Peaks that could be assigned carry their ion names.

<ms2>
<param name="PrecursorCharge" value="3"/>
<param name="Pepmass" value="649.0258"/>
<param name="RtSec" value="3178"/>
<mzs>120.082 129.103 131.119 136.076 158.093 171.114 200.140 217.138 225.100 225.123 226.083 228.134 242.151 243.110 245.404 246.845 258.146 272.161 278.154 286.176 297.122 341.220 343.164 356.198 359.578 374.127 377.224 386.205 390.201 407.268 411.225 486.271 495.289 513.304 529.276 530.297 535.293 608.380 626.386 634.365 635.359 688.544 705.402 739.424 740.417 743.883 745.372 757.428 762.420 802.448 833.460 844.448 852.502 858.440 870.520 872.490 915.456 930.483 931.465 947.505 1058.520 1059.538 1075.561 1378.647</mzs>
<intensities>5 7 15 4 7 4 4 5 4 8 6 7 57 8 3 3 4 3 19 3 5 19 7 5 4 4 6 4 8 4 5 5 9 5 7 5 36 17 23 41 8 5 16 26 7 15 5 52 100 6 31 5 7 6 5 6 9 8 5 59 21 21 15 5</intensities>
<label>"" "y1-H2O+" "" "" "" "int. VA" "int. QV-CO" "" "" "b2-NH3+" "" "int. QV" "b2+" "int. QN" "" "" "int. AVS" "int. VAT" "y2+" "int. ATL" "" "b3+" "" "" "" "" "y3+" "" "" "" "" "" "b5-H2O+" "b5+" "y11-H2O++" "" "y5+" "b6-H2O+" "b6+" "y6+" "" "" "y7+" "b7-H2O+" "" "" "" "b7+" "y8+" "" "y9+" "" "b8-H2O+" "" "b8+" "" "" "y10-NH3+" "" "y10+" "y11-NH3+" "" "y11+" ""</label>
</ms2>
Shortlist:
1. IQVATLMIQNAGAVSAVMK | 0.99
Mods: none | Monoisotopic mass: 1944.0536 Da | Precursor error: +1.0 ppm | Intensity explained: 75% | Protein: Interferon-inducible protein AIM2 (AIM2, O14862) | Location: 46-64 | Protein's organism: Homo sapiens | Residues the ladder does not order: I1-Q2, A4-T5, S15-A16, M18-K19

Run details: The sample analysed here came from Homo sapiens. Protein digestion was performed with trypsin. The data were collected using HCD fragmentation.